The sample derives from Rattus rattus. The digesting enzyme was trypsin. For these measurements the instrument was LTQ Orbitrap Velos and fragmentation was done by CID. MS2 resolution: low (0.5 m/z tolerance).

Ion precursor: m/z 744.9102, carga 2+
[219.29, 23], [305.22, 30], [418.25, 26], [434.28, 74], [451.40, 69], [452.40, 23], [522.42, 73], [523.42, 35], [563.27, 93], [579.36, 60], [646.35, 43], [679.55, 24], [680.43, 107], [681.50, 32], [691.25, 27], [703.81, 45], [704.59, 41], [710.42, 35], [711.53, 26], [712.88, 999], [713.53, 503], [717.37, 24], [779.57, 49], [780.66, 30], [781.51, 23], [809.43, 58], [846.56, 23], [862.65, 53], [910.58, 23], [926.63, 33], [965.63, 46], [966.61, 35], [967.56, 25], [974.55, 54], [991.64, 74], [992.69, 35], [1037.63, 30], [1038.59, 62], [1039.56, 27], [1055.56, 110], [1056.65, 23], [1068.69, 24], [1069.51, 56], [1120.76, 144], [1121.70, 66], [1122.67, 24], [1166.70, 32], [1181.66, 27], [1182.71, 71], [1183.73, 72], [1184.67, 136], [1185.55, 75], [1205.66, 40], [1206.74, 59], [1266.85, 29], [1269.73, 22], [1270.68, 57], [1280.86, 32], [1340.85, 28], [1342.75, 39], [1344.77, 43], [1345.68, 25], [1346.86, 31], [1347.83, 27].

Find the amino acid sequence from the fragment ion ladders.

Since the precursor at m/z 744.9102 has charge 2+, its neutral mass is 1487.806 Da.

y series | from C-terminus | start H2O + H+ (19.018):
y1 451.40: +432.38 = K(+304.21)
y2 522.42: +71.02 = A
y3 579.36: +56.94 = G
y4 680.43: +101.07 = T
y5 779.57: +99.14 = V
y6 926.63: +147.06 = a gap consistent with F, or M(+15.99)
y7 1055.56: +128.93 = E
From the last y ion to the whole peptide (MH+): 433.25 = E with the terminal +304.21

Stepping through the b ions from the N-terminus, beginning from a proton (1.007):
b2 563.27: +562.26 = a gap consistent with E + E, after taking off the terminal +304.21
b3 710.42: +147.15 = a gap consistent with F, or M(+15.99)
b4 809.43: +99.01 = V
b5 910.58: +101.15 = T
Last b ion to MH+ minus water: 560.22 = possibly K(+304.21) + Q (order not shown)

The steps fix [iTRAQ8plex]-EE(147.15 Da)VTGAK[iTRAQ8plex], where a mass stands for residues that they leave open.

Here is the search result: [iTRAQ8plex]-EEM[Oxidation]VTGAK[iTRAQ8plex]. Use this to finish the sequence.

147.15 = M[Oxidation] (calculated 147.035)
The whole peptide comes to 1487.812 Da, against 1487.806 measured.

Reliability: very strong
Annotation:
y7	1055.56
y4	680.43
b2	563.27
y2	522.42
y1	451.40
y3	579.36
b4	809.43
y5	779.57
b3	710.42
y6	926.63
y4 13C	681.50
y5 13C	780.66
y7-H2O	1037.63
y1 13C	452.40
b5	910.58
y7 13C	1056.65